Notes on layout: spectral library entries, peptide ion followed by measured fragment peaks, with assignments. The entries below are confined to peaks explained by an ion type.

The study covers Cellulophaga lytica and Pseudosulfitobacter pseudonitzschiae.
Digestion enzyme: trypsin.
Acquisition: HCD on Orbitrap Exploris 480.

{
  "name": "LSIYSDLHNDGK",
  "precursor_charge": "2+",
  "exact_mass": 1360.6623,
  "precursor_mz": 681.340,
  "masses": [110.071,129.102,136.076,147.113,173.129,183.113,201.123,204.134,249.159,277.156,296.197,314.207,319.164,364.188,366.129,367.136,433.206,443.207,453.210,480.220,524.738,553.241,570.263,581.281,615.794,616.281,624.797,666.319,672.340,683.350,798.375,867.399,885.407,1030.455,1031.450,1048.471,1158.546,1161.557,1248.583],
  "heights": [6,22,18,7,24,3,28,17,11,5,34,6,6,5,3,3,18,5,3,4,28,3,23,20,5,10,22,3,7,22,20,7,73,10,10,100,6,19,12],
  "assignment": ["imm(H)","y1-18","imm(Y)","y1","a2","b2-18","b2","y2","int(IY-28)","int(IY)","b3-18","b3","y3","int(SIY)","int(YSD)","int(HND)","y4","y8^2","int(SDLH)","int(DLHN)","y9^2","y5-17","y5","y10^2","y11-18^2","y11-17^2","y11^2","y6-17","precursor-18^2","y6","y7","y8-18","y8","y9-18","y9-17","y9","b10","y10","y11"]
}
Reliability: 99%

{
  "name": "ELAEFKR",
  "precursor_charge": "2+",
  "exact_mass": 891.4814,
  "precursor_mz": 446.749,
  "masses": [102.055,120.081,157.134,173.093,175.119,185.130,201.088,215.139,225.126,243.136,281.162,303.214,325.685,382.227,437.743,450.283,561.322,579.324,650.363,763.451],
  "heights": [9,17,12,9,30,8,7,52,7,7,7,13,21,11,65,39,6,40,100,7],
  "assignment": ["a1","imm(F)","int(LA-28)","int(AE-28)","y1","int(LA)","int(AE)","a2","b2-18","b2","y4-18^2","y2","y5^2","y6^2","precursor-18^2","y3","y4-18","y4","y5","y6"]
}
Reliability: 99%

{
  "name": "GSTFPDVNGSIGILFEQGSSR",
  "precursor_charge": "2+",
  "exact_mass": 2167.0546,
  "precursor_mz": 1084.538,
  "masses": [120.081,175.120,213.086,228.099,312.155,375.166,406.206,534.264,663.304,810.377,879.934,888.455,923.451,961.987,1003.510,1036.529,1075.561,1076.533,1093.562,1206.647,1293.667,1350.701,1464.742,1563.822,1775.905],
  "heights": [27,12,13,45,23,17,15,24,28,36,15,87,57,20,13,17,31,15,100,33,22,42,66,20,45],
  "assignment": ["imm(F)","y1","int(PD)","b3-18","int(PDV)","b4-18","y4","y5","y6","y7","y17-17^2","y17^2","y8","y18^2","y19-18^2","y9","y10-18","y10-17","y10","y11","y12","y13","y14","y15","y17"]
}
Reliability: 99%

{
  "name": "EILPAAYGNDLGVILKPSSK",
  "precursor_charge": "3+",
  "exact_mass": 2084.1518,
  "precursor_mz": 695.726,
  "masses": [129.103,136.076,215.139,225.124,240.135,243.134,418.230,546.324,577.322,615.017,659.412,664.381,745.916,772.497,781.435,816.952,817.451,922.018,928.585,1327.754],
  "heights": [15,15,100,18,34,95,84,36,60,12,28,15,21,35,39,23,30,18,33,14],
  "assignment": ["y1-18","imm(Y)","a2","b2-18","int(PAA)","b2","y4","y5","y17^3","y18^3","y6","y13^2","y14^2","y7","y15^2","y16^2","y16^2 iso1","y18^2","y9","y13"]
}
Reliability: 99%

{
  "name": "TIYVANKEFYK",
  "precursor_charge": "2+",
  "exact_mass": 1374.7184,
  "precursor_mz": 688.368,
  "masses": [102.055,129.102,130.086,136.076,147.113,187.144,215.139,378.203,439.232,499.767,581.302,586.290,828.423,899.463,998.528,1161.595],
  "heights": [18,18,16,26,33,100,42,24,42,11,47,11,17,53,36,69],
  "assignment": ["imm(E)","y1-18","y1-17","imm(Y)","y1","a2","b2","b3","y3-18","y8^2","y9^2","y4","y6","y7","y8","y9"]
}
Reliability: 99%

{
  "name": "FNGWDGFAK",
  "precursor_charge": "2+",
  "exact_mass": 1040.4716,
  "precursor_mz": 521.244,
  "masses": [120.081,129.102,130.086,147.113,159.092,172.073,200.139,218.150,234.124,244.108,245.092,262.119,302.114,319.139,320.125,365.218,391.162,416.157,422.240,488.192,537.267,660.241,723.347,780.368,877.386,894.411],
  "heights": [100,11,5,9,6,2,1,10,5,2,12,16,2,4,3,3,2,2,23,1,30,3,9,48,21,22],
  "assignment": ["imm(F)","y1-18","y1-17","y1","imm(W)","int(NG)","y2-18","y2","a2","b2-18","b2-17","b2","b3-17","b3","int(DGF)","y3","int(DGFA)","int(GWDG)","y4","b4-17","y5","b6-17","y6","y7","y8-17","y8"]
}
Reliability: 99%